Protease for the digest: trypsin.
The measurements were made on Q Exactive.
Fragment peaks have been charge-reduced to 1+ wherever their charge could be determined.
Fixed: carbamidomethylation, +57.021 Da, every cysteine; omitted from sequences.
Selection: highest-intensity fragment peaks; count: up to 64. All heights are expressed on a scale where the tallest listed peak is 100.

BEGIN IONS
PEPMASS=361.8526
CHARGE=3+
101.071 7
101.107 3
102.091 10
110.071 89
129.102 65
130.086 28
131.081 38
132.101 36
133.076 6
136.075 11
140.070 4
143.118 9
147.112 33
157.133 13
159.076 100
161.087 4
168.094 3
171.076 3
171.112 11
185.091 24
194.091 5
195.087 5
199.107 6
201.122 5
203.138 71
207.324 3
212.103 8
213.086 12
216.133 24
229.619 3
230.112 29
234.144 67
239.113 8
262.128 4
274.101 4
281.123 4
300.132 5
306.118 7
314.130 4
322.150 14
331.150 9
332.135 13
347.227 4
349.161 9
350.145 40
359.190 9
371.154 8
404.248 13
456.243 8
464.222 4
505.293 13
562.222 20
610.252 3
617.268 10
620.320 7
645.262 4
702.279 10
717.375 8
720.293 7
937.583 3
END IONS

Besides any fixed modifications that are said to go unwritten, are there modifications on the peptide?
No.

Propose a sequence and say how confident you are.
#1 QTHPDTGISK (prob. 0.99)

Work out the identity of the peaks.
mz,ion
147.112,y1 +K
234.144,y2 +S
347.227,y3 +I
404.248,y4 +G
505.293,y5 +T
620.320,y6 +D
717.375,y7 +P
359.190,y7++
230.112,b2 +QT
464.222,b4 +HP
129.102,y1-H2O
130.086,y1-NH3
216.133,y2-H2O
212.103,b2-H2O
213.086,b2-NH3
349.161,b3-H2O
350.145,b3-NH3
562.222,b5-NH3
281.123,b5-H2O++
332.135,b6-NH3++
720.293,b7-NH3
101.071,a1
131.081,int TG-CO
143.118,int GI-CO
159.076,int TG
171.112,int GI
201.122,int IS
239.113,int TH
274.101,int DTG
314.130,int PDT
371.154,int PDTG
101.107,imm. K
110.071,imm. H

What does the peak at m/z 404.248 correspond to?
Identity of m/z 404.248: y4 - the last 4 residues (GISK), charge 1+.

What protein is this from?
Histone H2B (DASC09_058670, A0AAV5QUR4, Saccharomycopsis crataegensis), residues 53 to 62; it is shared, with other genes numbering 1.